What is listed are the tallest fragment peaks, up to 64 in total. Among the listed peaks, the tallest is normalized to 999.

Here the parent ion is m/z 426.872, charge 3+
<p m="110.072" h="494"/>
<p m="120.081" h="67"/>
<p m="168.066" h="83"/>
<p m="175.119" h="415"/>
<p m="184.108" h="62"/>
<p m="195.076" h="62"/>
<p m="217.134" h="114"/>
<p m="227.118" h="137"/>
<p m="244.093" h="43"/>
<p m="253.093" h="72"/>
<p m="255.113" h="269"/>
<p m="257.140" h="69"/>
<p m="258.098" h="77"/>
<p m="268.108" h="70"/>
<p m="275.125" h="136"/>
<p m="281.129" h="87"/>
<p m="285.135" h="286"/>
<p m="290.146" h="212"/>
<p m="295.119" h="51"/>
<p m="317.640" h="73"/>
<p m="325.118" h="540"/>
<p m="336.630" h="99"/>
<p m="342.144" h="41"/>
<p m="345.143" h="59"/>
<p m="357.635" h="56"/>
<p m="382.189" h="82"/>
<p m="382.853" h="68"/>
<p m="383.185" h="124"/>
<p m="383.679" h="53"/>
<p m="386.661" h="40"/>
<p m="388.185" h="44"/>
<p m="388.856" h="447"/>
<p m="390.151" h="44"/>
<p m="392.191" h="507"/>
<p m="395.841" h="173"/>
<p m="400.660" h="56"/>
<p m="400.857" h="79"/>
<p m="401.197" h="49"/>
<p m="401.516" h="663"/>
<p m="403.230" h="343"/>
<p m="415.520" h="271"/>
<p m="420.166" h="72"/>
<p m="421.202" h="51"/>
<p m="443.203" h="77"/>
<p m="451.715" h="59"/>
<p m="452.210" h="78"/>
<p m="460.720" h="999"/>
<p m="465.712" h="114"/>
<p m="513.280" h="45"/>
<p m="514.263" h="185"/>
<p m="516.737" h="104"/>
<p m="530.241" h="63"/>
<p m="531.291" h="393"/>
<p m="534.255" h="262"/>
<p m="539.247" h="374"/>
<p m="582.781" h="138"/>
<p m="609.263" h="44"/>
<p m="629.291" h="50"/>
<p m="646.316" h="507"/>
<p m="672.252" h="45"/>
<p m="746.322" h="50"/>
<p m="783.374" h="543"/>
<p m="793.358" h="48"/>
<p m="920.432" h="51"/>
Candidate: NPFHHDQLDR
Match probability: 99%
Elemental formula: C55H79N19O17
Explained intensity: 62%
Source protein: Cyclin-dependent kinase 19 (CDK19, Q9BWU1)
Protein positions: 245-254
Protein's organism: Homo sapiens
Annotated peaks:
110.072	H immonium
120.081	F immonium
175.119	y1
184.108	a2
195.076	b2-NH3
244.093	int. DQ
253.093	int. HD
257.140	y4-H2O²⁺
275.125	int. HH
285.135	int. FH
290.146	y2
342.144	b3-NH3
382.189	int. PFH
383.185	y6-H2O²⁺
383.679	y6-NH3²⁺
388.856	y9³⁺
390.151	int. HHD
392.191	y6²⁺
403.230	y3
451.715	y7-H2O²⁺
452.210	y7-NH3²⁺
460.720	y7²⁺
513.280	y4-H2O
514.263	y4-NH3
531.291	y4
534.255	y8²⁺
582.781	y9²⁺
629.291	y5-NH3
646.316	y5
783.374	y6
920.432	y7

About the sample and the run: The sample was taken from Homo sapiens. The fragmentation method was HCD.